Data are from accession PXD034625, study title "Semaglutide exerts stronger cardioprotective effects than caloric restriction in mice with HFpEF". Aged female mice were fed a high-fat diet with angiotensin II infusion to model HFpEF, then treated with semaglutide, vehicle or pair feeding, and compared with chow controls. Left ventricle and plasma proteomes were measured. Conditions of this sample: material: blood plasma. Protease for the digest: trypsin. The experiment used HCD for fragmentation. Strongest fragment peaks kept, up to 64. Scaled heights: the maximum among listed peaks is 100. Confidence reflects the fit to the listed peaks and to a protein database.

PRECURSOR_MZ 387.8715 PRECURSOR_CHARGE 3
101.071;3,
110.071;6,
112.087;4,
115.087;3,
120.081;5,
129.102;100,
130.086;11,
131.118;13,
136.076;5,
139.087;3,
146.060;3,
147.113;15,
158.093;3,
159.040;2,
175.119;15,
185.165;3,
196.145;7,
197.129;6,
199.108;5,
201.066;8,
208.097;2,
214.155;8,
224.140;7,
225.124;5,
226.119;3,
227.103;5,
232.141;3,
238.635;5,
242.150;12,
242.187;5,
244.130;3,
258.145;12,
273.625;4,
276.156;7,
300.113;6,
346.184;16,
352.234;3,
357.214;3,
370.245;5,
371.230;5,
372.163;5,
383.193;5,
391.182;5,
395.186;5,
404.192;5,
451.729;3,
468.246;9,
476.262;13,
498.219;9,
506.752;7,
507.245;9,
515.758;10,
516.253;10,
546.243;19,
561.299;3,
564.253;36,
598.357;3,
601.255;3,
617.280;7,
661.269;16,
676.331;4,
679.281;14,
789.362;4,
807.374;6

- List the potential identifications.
    IQLKDW[+31.9898]NGR (confidence 0.90)

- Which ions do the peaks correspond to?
  101.071 -> imm Q, 112.087 -> imm R-NH3, 158.093 -> y1-NH3, 175.119 -> y1, 214.155 -> a2, 224.140 -> b2-H2O, 225.124 -> b2-NH3, 232.141 -> y2, 242.150 -> b2, 346.184 -> y3, 357.214 -> internal LKD, 370.245 -> internal QLK, 395.186 -> y6-H2O^2, 404.192 -> y6^2, 451.729 -> y7-H2O^2, 515.758 -> y8-H2O^2, 516.253 -> y8-NH3^2, 546.243 -> y4-H2O, 564.253 -> y4, 598.357 -> b5, 661.269 -> y5-H2O, 679.281 -> y5, 789.362 -> y6-H2O, 807.374 -> y6

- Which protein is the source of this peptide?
  Fibrinogen gamma chain (Fgg, Q8VCM7), residues 273 to 281.

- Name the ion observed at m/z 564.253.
  m/z 564.253 represents y4, namely the last 4 residues (WNGR), charge 1+.

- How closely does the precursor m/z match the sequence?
  Error in ppm: -1.0 (calculated m/z 387.8719).

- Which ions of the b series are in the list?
  b2 and b5.